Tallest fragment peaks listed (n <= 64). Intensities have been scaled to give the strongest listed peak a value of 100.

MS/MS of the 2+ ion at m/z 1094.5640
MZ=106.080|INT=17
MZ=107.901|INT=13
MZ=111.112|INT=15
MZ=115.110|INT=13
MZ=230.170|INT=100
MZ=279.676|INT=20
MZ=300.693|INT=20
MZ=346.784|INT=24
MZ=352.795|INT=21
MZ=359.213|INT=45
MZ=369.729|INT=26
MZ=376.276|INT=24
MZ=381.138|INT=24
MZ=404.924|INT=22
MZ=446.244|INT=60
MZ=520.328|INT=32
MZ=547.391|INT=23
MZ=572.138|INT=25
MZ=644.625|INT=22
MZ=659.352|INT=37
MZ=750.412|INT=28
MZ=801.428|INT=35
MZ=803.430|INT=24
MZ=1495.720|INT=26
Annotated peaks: y1 +K(tmt) at 376.276; y3 +GS at 520.328; y5 +TE at 750.412; b1 +(tmt)-E at 359.213; b2 +S at 446.244; b4 +VN at 659.352; b6 +AA at 801.428; cleaved tag at 230.170
Peptide: (tmt)-ESVNAAFEM(ox)TLTEGSK(tmt)
Conf.: highly likely, 90%
Modifications: a TMT 6/10/11-plex tag on the N-terminus, oxidation on M9 and a TMT 6/10/11-plex tag on K16; Chemical formula: C88[13C]8H156N20[15N]2O33S; Precursor mass error: -0.0 ppm; Share of listed intensity explained: 52%; Bond coverage: 7 of 15; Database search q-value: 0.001; Species: Homo sapiens; Precursor neutral mass: 2187.113 Da

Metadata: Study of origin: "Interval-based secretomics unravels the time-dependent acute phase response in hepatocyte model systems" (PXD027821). The sample comes from Homo sapiens. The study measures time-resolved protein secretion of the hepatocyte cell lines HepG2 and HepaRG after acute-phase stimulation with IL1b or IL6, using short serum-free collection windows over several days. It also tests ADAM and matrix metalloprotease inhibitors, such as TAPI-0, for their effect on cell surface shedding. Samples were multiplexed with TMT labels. Experimental condition: material: secretome (cell culture supernatant). Enzyme used for proteolysis: trypsin. MS/MS acquired on Q Exactive.